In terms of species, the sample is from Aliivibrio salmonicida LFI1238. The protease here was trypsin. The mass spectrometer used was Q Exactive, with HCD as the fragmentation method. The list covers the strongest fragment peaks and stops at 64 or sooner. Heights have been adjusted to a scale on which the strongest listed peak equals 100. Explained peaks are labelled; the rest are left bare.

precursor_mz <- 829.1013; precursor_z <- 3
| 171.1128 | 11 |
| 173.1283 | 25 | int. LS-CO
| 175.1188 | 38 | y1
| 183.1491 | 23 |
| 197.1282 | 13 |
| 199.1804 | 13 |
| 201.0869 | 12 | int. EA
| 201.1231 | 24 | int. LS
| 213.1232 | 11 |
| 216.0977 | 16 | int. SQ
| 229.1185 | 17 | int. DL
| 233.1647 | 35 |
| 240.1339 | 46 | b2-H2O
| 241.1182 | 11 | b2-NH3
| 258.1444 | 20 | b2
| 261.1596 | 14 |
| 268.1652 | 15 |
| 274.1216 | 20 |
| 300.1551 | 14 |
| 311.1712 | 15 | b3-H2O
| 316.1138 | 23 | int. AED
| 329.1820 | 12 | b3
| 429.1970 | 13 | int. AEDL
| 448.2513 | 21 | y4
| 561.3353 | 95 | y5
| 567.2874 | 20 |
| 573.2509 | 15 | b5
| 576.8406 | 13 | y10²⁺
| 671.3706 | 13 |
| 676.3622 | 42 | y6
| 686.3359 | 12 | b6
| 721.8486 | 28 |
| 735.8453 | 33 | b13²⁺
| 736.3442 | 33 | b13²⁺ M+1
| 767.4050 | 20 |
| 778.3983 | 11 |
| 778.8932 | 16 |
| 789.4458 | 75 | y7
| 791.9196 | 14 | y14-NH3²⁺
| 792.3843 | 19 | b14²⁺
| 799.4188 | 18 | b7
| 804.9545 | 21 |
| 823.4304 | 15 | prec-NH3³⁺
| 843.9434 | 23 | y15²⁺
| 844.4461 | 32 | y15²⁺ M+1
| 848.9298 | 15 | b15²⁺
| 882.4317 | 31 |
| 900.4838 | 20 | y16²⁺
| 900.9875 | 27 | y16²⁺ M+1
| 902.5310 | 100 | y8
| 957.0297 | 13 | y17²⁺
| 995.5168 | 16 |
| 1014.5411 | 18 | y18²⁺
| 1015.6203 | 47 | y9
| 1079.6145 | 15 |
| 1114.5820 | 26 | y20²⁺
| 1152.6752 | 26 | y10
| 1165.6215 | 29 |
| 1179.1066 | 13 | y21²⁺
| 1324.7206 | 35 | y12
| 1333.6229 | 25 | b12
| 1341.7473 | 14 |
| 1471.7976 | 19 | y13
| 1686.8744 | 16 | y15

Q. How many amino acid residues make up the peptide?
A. Peptide length = 22 residues.

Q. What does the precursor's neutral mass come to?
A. 2484.282 Da, calculated as (m/z − 1.00728) × 3.

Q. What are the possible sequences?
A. KEAEDLLSQFGDHLILDLSSVR
Confidence: near certain, 99%
Could also be: none found